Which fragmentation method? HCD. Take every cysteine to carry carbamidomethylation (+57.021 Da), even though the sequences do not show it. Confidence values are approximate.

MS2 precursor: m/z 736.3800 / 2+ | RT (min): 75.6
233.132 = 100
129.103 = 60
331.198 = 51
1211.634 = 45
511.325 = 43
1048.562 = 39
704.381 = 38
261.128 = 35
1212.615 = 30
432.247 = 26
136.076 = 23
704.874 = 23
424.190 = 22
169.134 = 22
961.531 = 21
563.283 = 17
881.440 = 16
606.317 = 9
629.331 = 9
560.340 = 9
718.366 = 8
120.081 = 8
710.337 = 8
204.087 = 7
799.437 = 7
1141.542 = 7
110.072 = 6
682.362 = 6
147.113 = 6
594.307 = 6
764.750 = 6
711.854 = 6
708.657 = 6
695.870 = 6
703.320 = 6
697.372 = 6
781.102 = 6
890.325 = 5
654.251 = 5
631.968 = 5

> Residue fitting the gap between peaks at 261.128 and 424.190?
With a residue mass of 163.063, tyrosine (Y) matches the gap of 163.062.

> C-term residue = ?
Lysine [K].

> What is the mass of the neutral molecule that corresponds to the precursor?
With 1.00728 as the proton mass, (m/z − 1.00728) × 2 = 1470.745 Da.

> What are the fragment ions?
y(1) +K	147.11
y(3) +PS	331.20
y(4) +T	432.25
y(5) +K	560.34
y(9)	961.53
y(10) +S	1048.56
y(11) +Y	1211.63
y(11)^2+	606.32
b(2) +M(ox)I	261.13
b(3) +Y	424.19
y(1)-18	129.10
a(2)	233.13
parent-64^2+	704.38
imm Y	136.08

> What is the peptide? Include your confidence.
{"M(ox)IYSSSNLKTPSK": "99%"}

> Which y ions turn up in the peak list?
y1, y3, y4, y5, y9, y10 and y11.

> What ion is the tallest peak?
m/z 233.132 = a(2); the first 2 residues (MI), charge 1+, minus CO.

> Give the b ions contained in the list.
b2 and b3.